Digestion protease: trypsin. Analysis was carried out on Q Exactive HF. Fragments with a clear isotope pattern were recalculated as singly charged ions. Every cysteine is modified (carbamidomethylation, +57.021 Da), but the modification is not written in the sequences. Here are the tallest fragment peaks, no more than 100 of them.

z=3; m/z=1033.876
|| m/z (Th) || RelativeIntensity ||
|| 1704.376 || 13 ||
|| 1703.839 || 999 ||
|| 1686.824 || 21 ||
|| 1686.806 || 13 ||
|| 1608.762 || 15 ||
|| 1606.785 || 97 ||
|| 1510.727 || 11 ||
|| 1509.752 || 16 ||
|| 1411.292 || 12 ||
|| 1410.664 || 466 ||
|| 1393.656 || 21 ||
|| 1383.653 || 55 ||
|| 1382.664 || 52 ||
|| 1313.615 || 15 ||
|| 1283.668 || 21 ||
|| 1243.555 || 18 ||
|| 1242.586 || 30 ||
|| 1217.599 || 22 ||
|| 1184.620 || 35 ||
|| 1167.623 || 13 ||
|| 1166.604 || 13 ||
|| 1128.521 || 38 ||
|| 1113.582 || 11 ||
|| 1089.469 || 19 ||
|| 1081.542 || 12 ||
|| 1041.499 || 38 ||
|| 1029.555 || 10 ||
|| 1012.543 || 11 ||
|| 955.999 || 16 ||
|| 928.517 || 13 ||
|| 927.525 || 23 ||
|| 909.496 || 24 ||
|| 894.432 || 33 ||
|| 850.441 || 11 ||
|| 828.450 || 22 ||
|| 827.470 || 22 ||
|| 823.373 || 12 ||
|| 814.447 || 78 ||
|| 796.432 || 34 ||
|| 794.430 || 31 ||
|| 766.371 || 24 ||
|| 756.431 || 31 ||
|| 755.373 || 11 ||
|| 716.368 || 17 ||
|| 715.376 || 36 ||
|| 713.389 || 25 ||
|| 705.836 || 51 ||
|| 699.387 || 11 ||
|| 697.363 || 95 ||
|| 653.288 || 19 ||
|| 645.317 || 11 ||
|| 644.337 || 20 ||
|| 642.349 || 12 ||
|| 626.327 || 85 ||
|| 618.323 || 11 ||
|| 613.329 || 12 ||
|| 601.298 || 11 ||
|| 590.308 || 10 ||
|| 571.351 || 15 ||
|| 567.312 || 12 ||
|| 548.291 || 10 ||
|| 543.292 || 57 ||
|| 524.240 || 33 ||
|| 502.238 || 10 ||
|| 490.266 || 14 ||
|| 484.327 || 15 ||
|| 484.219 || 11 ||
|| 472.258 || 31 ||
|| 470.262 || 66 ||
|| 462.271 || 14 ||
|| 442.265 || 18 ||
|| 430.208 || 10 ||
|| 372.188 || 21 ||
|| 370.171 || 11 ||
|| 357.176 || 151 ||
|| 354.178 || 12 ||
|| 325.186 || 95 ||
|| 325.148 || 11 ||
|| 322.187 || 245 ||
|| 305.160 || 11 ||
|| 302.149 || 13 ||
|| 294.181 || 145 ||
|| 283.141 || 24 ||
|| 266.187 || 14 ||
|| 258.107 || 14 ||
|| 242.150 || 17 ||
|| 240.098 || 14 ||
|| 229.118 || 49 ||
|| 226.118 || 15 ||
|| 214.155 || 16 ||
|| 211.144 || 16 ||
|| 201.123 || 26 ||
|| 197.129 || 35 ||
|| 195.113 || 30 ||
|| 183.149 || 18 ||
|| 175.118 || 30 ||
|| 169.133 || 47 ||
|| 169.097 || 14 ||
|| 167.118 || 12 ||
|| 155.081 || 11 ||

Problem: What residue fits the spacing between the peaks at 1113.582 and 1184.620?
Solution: Gap: 71.038 | Match: alanine (A) | Residue mass: 71.037

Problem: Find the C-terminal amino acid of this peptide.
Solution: Arginine, symbol R.

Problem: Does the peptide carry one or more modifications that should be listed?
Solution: No modification to report.

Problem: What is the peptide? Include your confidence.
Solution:
#1 VEQIPVQFATAVLPPVPANSFQLESDFR - 99%

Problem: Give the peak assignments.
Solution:
y1	175.118
y2	322.187
y4	524.240
y5	653.288
y6	766.371
y7	894.432
y8	1041.499
y9	1128.521
y10	1242.586
y11	1313.615
y12	1410.664
y12(2+)	705.836
y13(2+)	755.373
y14	1606.785
y15	1703.839
b2	229.118
b3	357.176
b4	470.262
b5	567.312
b9	1012.543
b10	1113.582
b11	1184.620
y2-NH3	305.160
y15-NH3	1686.806
a2	201.123
a4	442.265
internal PP-CO	167.118
internal PA	169.097
internal PV-CO	169.133
internal IP-CO	183.149
internal PP	195.113
internal PV	197.129
internal IP	211.144
internal QI-CO	214.155
internal EQ-H2O	240.098
internal QI	242.150
internal EQ	258.107
internal PAN	283.141
internal PPV	294.181
internal PVQ	325.186
internal PANS	370.171
internal PPVPA	462.271
internal PVQF	472.258
internal PVQFA	543.292
internal PVQFAT	644.337

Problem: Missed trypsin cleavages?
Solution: It has none.

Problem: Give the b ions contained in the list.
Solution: b2, b3, b4, b5, b9, b10 and b11.

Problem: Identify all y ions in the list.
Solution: y1, y2, y4, y5, y6, y7, y8, y9, y10, y11, y12, y13, y14 and y15.

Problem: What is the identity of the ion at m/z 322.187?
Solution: The identity of the m/z 322.187 peak is y2: the last 2 residues (FR), charge 1+.